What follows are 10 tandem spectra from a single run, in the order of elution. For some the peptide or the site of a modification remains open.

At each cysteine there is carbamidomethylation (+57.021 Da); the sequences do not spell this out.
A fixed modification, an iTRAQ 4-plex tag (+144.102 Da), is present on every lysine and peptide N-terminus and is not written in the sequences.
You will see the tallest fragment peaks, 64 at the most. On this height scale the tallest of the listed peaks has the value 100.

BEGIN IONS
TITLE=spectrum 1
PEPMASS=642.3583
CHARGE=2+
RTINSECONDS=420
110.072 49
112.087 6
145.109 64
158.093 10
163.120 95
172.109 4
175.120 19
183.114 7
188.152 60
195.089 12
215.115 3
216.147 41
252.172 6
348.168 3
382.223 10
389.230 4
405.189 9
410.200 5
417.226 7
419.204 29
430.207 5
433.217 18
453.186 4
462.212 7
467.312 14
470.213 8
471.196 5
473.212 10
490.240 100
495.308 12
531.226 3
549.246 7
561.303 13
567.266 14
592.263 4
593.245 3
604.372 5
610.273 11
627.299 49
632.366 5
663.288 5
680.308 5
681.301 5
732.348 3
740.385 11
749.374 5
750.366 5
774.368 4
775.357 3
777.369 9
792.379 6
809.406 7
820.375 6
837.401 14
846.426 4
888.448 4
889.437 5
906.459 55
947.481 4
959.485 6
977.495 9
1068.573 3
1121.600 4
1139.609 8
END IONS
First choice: unassigned
Precursor neutral mass: 1282.702 Da

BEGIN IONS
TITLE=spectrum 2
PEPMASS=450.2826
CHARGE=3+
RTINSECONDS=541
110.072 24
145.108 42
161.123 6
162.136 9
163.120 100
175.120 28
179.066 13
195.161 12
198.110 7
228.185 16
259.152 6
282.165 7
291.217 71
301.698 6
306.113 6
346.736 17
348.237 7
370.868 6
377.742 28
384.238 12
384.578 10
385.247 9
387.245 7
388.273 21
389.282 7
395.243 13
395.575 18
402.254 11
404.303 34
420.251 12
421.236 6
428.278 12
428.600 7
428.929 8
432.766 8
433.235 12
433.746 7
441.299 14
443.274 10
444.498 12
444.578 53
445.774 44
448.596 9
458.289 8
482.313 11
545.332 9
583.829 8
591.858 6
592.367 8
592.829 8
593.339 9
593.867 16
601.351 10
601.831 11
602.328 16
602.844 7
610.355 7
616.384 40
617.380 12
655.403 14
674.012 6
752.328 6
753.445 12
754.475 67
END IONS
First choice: no confident match
Precursor neutral mass: 1347.826 Da

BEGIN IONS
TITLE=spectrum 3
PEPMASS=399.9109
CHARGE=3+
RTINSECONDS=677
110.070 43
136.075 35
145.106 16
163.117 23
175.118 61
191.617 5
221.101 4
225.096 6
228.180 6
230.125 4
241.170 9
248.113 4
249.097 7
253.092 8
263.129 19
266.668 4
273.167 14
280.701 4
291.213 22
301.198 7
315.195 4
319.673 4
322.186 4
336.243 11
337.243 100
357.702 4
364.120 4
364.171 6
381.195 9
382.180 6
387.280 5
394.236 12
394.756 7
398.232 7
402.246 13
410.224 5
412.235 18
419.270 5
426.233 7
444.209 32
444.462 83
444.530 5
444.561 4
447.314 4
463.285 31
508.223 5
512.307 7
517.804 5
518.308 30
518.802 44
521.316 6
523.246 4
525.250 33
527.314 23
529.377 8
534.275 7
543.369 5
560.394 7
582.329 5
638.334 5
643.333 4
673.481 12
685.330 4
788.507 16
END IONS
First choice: QHDLLKR
Estimated probability: 0.80
Precursor neutral mass: 1196.711 Da
Labelled peaks:
- 175.118: y1
- 447.314: y2
- 560.394: y3
- 280.701: y3²⁺
- 673.481: y4
- 337.243: y4²⁺
- 788.507: y5
- 394.756: y5²⁺
- 463.285: y6²⁺
- 273.167: b1
- 410.224: b2
- 525.250: b3
- 263.129: b3²⁺
- 638.334: b4
- 319.673: b4²⁺
- 512.307: b6²⁺
- 543.369: y3-NH3
- 508.223: b3-NH3
- 394.236: precursor-NH3³⁺
- 225.096: int. HD-CO
- 253.092: int. HD
- 110.070: H immonium
- 145.106: cleaved tag

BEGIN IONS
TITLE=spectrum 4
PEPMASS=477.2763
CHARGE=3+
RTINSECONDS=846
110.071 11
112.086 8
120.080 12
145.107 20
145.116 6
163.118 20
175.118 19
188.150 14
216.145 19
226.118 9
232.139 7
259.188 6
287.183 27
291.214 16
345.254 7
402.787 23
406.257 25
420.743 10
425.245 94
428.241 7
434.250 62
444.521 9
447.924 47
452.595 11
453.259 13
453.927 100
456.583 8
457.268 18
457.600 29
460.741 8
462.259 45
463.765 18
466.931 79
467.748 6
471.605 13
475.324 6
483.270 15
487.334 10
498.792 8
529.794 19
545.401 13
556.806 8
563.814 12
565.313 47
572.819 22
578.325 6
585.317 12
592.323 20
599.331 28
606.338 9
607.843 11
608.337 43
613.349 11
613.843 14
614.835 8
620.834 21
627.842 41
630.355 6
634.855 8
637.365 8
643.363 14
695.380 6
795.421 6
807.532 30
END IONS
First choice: no peptide assigned
Precursor neutral mass: 1428.807 Da

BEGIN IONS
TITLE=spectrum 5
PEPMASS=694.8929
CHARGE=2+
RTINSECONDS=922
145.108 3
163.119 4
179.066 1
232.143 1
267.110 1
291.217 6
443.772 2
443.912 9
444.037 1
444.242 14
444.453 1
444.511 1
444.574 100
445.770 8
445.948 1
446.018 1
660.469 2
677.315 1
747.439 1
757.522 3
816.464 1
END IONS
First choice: GLEIEMQRIR
Estimated probability: 0.60
Precursor neutral mass: 1387.771 Da
Labelled peaks:
- 444.242: b3
- 145.108: cleaved tag

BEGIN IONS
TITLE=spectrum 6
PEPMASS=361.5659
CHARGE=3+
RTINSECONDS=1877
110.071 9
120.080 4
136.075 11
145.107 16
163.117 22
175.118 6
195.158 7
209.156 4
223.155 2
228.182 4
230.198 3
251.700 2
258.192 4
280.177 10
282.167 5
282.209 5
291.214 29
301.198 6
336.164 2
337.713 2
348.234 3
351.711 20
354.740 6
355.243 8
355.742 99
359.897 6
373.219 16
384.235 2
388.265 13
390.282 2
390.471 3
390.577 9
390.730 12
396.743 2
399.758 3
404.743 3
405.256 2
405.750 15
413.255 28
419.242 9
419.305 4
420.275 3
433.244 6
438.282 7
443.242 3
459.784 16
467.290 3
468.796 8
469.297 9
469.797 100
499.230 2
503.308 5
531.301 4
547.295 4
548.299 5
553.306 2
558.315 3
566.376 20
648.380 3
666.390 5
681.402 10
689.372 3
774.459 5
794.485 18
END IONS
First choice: unidentified
Precursor neutral mass: 1081.676 Da

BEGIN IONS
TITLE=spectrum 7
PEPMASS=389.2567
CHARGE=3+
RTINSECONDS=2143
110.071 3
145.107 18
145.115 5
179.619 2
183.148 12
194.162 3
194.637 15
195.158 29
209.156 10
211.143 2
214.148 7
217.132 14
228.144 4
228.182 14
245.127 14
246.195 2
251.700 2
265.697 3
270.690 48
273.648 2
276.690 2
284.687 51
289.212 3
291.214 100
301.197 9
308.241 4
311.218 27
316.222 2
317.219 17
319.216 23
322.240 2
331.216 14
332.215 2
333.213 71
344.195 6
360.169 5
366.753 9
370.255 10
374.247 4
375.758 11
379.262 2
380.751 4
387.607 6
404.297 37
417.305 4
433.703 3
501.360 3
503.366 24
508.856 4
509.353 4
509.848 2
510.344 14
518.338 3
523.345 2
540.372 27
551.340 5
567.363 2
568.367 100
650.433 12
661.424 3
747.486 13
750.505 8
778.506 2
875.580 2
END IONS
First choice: RGPLPIPK
Estimated probability: 0.80
Precursor neutral mass: 1164.748 Da
Labelled peaks:
- 291.214: y1
- 194.637: y2²⁺
- 179.619: b2²⁺
- 228.144: b3²⁺
- 568.367: b4
- 284.687: b4²⁺
- 333.213: b5²⁺
- 778.506: b6
- 370.255: y2-H2O
- 551.340: b4-NH3
- 380.751: b6-H2O²⁺
- 540.372: a4
- 750.505: a6
- 183.148: int. PL-CO
- 211.143: int. PL
- 518.338: int. PLPIP
- 145.107: cleaved tag

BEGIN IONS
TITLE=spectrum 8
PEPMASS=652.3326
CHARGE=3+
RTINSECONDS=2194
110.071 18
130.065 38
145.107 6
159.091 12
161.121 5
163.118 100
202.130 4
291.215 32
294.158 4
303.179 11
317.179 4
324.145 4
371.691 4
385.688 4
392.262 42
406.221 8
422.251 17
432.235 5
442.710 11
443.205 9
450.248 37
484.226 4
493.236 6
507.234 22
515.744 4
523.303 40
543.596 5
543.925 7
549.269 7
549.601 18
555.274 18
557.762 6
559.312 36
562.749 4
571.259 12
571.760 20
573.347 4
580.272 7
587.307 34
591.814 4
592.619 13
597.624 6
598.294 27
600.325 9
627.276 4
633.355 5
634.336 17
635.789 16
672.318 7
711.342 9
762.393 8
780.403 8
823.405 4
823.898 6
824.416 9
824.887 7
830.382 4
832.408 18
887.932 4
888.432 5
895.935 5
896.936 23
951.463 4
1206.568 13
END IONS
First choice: unidentified
Precursor neutral mass: 1953.976 Da

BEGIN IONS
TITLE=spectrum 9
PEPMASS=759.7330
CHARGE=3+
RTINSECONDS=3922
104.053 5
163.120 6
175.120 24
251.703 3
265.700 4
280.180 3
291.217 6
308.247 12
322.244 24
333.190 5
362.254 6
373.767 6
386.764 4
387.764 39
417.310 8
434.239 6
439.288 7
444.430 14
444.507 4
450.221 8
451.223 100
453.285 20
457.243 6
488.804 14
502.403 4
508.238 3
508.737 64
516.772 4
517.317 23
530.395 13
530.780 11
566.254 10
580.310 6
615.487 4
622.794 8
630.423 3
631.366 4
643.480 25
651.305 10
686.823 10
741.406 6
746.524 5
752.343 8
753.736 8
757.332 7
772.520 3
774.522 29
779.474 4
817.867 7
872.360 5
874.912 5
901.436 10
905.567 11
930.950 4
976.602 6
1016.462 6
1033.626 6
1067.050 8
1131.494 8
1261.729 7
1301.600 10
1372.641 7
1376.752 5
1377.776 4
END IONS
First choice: not identified
Precursor neutral mass: 2276.177 Da

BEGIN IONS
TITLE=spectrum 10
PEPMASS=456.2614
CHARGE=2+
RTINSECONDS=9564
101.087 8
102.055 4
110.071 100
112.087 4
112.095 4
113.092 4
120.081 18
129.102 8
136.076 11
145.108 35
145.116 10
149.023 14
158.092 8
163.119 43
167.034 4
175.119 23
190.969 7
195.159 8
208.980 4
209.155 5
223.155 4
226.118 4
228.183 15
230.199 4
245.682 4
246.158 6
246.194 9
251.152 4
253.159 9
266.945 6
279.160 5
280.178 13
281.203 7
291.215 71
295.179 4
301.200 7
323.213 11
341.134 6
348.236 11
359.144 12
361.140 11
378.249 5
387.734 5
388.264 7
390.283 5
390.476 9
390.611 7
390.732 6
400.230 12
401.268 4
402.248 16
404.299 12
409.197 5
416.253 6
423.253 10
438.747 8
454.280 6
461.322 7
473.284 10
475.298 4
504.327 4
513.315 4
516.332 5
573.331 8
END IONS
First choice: not identified
Precursor neutral mass: 910.508 Da

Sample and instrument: Sample species: Homo sapiens. Conditions of this sample: strain: HCT116; material: cells; health: colorectal cancer; itraq mix: metastatic clone (116, 117) vs non-metastatic parent clone (114, 115). Protease: trypsin. Run on LTQ Orbitrap Velos.